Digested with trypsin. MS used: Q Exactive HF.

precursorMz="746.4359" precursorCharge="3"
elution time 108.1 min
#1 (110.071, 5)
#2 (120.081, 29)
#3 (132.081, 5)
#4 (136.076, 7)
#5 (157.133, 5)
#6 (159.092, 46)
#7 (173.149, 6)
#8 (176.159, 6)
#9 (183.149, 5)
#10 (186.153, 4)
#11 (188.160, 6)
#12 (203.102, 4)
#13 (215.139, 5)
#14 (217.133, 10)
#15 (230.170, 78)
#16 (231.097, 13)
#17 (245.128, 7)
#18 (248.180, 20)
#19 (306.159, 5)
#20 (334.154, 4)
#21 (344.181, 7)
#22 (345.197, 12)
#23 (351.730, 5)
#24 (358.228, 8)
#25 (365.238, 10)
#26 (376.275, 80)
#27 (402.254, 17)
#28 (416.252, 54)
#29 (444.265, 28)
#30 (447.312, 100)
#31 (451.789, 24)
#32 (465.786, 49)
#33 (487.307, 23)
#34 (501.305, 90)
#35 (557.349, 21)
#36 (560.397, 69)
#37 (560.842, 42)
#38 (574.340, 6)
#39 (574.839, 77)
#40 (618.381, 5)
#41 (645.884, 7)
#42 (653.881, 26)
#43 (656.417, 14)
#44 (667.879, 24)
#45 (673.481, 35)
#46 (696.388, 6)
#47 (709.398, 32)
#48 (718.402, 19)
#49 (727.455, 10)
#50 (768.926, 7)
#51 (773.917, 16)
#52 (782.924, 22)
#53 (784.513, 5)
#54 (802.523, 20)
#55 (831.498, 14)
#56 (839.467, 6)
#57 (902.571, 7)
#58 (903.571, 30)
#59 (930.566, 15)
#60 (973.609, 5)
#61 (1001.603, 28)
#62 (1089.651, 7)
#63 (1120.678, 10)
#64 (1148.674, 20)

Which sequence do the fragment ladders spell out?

Precursor at m/z 746.4359 and 3+, hence neutral mass 2236.286 Da.

y series, read from the C-terminus, beginning at water plus a proton (19.018):
y1 376.275: +357.257 = K(+229.16)
y2 447.312: +71.037 = A
y3 560.397: +113.085 = L/I
y4 673.481: +113.084 = L/I
y5 802.523: +129.042 = E
y6 903.571: +101.048 = T
y7 1089.651: +186.080 = W
Mass difference, last y ion to MH+: 1147.64 = a gap of unknown composition

b ladder, starting at 1.007 for a proton, read from the N-terminus:
b1 345.197: +344.190 = D with the terminal +229.16
b3 831.498: +486.301 = possibly E + K(+229.16)
b4 930.566: +99.068 = V
b5 1001.603: +71.037 = A
b6 1148.674: +147.071 = F

From these steps alone: (tmt)-D[gap 486.301]VAFWTELLAK(tmt). Read L as L or I.

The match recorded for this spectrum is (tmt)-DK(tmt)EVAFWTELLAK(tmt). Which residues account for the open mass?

- K(tmt)E: calculated 486.300, observed 486.301
Its calculated mass is 2236.308 Da, and the precursor gives 2236.286.

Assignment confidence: 0.99
Annotation:
120.081 → imm(F)
159.092 → imm(W)
203.102 → internal TE-CO
230.170 → cleaved tag
231.097 → internal TE
306.159 → internal FW-CO
334.154 → internal FW
344.181 → internal TEL
345.197 → b1
351.730 → b2++
376.275 → y1
416.252 → b3++
447.312 → y2
465.786 → b4++
487.307 → internal K(tmt)E
501.305 → b5++
560.397 → y3
574.839 → b6++
667.879 → b7++
673.481 → y4
709.398 → b8-H2O++
718.402 → b8++
773.917 → b9-H2O++
782.924 → b9++
784.513 → y5-H2O
802.523 → y5
831.498 → b3
839.467 → b10++
902.571 → a4
903.571 → y6
930.566 → b4
973.609 → a5
1001.603 → b5
1089.651 → y7
1120.678 → a6
1148.674 → b6